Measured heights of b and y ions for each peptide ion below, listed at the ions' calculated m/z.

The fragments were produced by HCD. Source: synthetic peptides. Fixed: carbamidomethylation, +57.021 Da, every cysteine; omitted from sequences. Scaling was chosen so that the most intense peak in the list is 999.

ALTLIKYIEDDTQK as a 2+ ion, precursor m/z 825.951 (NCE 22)
147.1128: 188 [y_1]
185.1284: 73 [b_2]
275.1714: 122 [y_2]
286.1761: 321 [b_3]
376.2191: 644 [y_3]
399.2602: 911 [b_4]
491.2460: 785 [y_4]
512.3442: 857 [b_5]
570.2826: 55 [y_9(2+)]
606.2729: 456 [y_5]
638.3452: 49 [b_11(2+)]
640.4392: 75 [b_6]
683.3666: 124 [y_11(2+)]
733.8905: 451 [y_12(2+)]
735.3156: 356 [y_6]
790.4325: 51 [y_13(2+)]
803.5026: 406 [b_7]
848.3996: 485 [y_7]
916.5866: 300 [b_8]
1011.4630: 999 [y_8]
1045.6292: 179 [b_9]
1139.5579: 794 [y_9]
1160.6561: 326 [b_10]
1252.6420: 270 [y_10]
1275.6831: 219 [b_11]

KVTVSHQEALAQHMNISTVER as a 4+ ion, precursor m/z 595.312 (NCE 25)
175.1190: 39 [y_1]
228.1707: 19 [b_2]
326.6925: 19 [b_6(2+)]
390.7218: 64 [b_7(2+)]
455.2431: 48 [b_8(2+)]
475.2422: 17 [y_8(2+)]
477.2564: 98 [b_13(3+)]
490.7616: 24 [b_9(2+)]
504.2776: 17 [y_4]
520.9366: 35 [b_14(3+)]
543.7717: 51 [y_9(2+)]
547.3036: 16 [b_10(2+)]
558.9509: 69 [b_15(3+)]
576.2896: 41 [y_15(3+)]
582.8222: 25 [b_11(2+)]
591.3097: 999 [y_5]
596.6456: 26 [b_16(3+)]
607.8010: 14 [y_10(2+)]
621.9758: 21 [y_16(3+)]
643.3195: 33 [y_11(2+)]
646.8515: 45 [b_12(2+)]
650.9865: 33 [y_17(3+)]
652.3777: 46 [b_6]
684.0093: 15 [y_18(3+)]
699.8616: 42 [y_12(2+)]
704.3937: 32 [y_6]
715.3810: 37 [b_13(2+)]
717.6919: 321 [y_19(3+)]
735.3758: 74 [b_20(3+)]
735.3801: 74 [y_13(2+)]
750.7147: 217 [y_20(3+)]
799.9014: 86 [y_14(2+)]
818.4366: 78 [y_7]
863.9307: 26 [y_15(2+)]
949.4772: 38 [y_8]

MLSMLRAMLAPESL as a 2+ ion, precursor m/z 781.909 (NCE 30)
132.1019: 75 [y_1]
219.1339: 209 [y_2]
245.1318: 60 [b_2]
332.1638: 44 [b_3]
348.1765: 32 [y_3]
445.2293: 688 [y_4]
467.7372: 23 [b_8(2+)]
516.2664: 144 [y_5]
524.2792: 27 [b_9(2+)]
608.3242: 10 [b_11(2+)]
716.3615: 10 [b_13(2+)]
732.3895: 41 [b_6]
803.4266: 39 [b_7]
934.4671: 101 [b_8]
987.5292: 59 [y_9]
1047.5511: 263 [b_9]
1118.5883: 999 [b_10]
1231.6537: 13 [y_11]
1318.6858: 87 [y_12]
1344.6836: 124 [b_12]
1431.7698: 15 [y_13]

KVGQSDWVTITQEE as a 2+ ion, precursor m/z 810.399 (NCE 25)
148.0604: 142 [y_1]
228.1707: 21 [b_2]
277.1030: 320 [y_2]
285.1921: 9 [b_3]
405.1616: 289 [y_3]
450.7323: 7 [b_8(2+)]
500.2827: 30 [b_5]
501.2562: 68 [b_9(2+)]
506.2093: 638 [y_4]
557.7982: 65 [b_10(2+)]
608.3220: 163 [b_11(2+)]
615.3097: 99 [b_6]
619.2933: 94 [y_5]
672.3513: 111 [b_12(2+)]
720.3410: 187 [y_6]
736.8726: 288 [b_13(2+)]
801.3890: 216 [b_7]
819.4094: 37 [y_7]
900.4574: 643 [b_8]
1001.5051: 349 [b_9]
1005.4888: 17 [y_8]
1114.5891: 999 [b_10]
1215.6368: 309 [b_11]
1343.6954: 197 [b_12]
1472.7380: 11 [b_13]

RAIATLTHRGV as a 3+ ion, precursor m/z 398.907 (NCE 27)
118.0863: 7 [y_1]
171.1184: 1 [b_3(2+)]
175.1077: 11 [y_2]
206.6370: 17 [b_4(2+)]
228.1455: 41 [b_2]
234.6375: 434 [y_4(2+)]
257.1608: 82 [b_5(2+)]
285.1613: 774 [y_5(2+)]
313.7029: 12 [b_6(2+)]
331.2088: 189 [y_3]
341.2296: 284 [b_3]
341.7034: 206 [y_6(2+)]
364.2267: 77 [b_7(2+)]
392.2272: 91 [y_7(2+)]
412.2667: 624 [b_4]
427.7458: 22 [y_8(2+)]
432.7561: 13 [b_8(2+)]
468.2677: 738 [y_4]
484.2878: 5 [y_9(2+)]
510.8067: 15 [b_9(2+)]
513.3143: 863 [b_5]
519.8063: 9 [y_10(2+)]
539.3174: 17 [b_10(2+)]
569.3154: 999 [y_5]
626.3984: 251 [b_6]
682.3995: 164 [y_6]
727.4461: 39 [b_7]
783.4471: 36 [y_7]
854.4843: 12 [y_8]
967.5684: 3 [y_9]
1020.6061: 2 [b_9]
1038.6055: 2 [y_10]

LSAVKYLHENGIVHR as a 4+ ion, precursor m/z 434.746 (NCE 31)
156.5926: 100 [y_2(2+)]
175.1190: 388 [y_1]
201.1234: 339 [b_2]
206.1268: 85 [y_3(2+)]
312.1779: 329 [y_2]
411.2463: 812 [y_3]
455.9177: 148 [y_11(3+)]
481.2518: 371 [y_8(2+)]
488.9405: 118 [y_12(3+)]
512.6196: 330 [y_13(3+)]
521.2877: 97 [b_14(3+)]
521.2900: 97 [b_9(2+)]
537.7938: 171 [y_9(2+)]
541.6302: 999 [y_14(3+)]
578.3115: 144 [b_10(2+)]
581.3518: 234 [y_5]
606.8222: 199 [b_11(2+)]
619.3254: 330 [y_10(2+)]
662.3872: 95 [b_6]
683.3729: 720 [y_11(2+)]
695.3947: 231 [y_6]
732.9072: 165 [y_12(2+)]
824.4373: 219 [y_7]
961.4962: 114 [y_8]

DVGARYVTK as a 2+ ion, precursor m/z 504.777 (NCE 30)
147.1128: 720 [y_1]
215.1026: 276 [b_2]
248.1605: 409 [y_2]
272.1241: 43 [b_3]
397.7296: 366 [y_7(2+)]
447.2638: 999 [y_8(2+)]
499.2623: 114 [b_5]
510.2922: 49 [y_4]
662.3256: 148 [b_6]
761.3940: 548 [b_7]
794.4519: 895 [y_7]
862.4418: 399 [b_8]

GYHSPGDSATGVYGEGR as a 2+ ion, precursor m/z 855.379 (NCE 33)
175.1190: 63 [y_1]
232.1404: 81 [y_2]
358.1510: 520 [b_3]
418.2045: 33 [y_4]
445.1830: 436 [b_4]
542.2358: 27 [b_5]
581.2678: 66 [y_5]
633.2914: 42 [y_13(2+)]
676.8075: 35 [y_14(2+)]
714.2842: 28 [b_7]
737.3577: 74 [y_7]
745.3369: 156 [y_15(2+)]
801.3162: 49 [b_8]
838.4053: 92 [y_8]
909.4424: 61 [y_9]
996.4745: 256 [y_10]
1111.5015: 43 [y_11]
1129.4908: 25 [b_12]
1168.5229: 88 [y_12]
1265.5757: 999 [y_13]
1352.6077: 365 [y_14]

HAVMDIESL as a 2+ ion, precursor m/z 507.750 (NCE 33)
110.0706: 147 [Imm-H]
132.1019: 707 [y_1]
209.1033: 437 [b_2]
219.1339: 704 [y_2]
277.6232: 16 [b_5(2+)]
308.1717: 284 [b_3]
439.2122: 135 [b_4]
554.2391: 999 [b_5]
667.3232: 548 [b_6]
796.3658: 296 [b_7]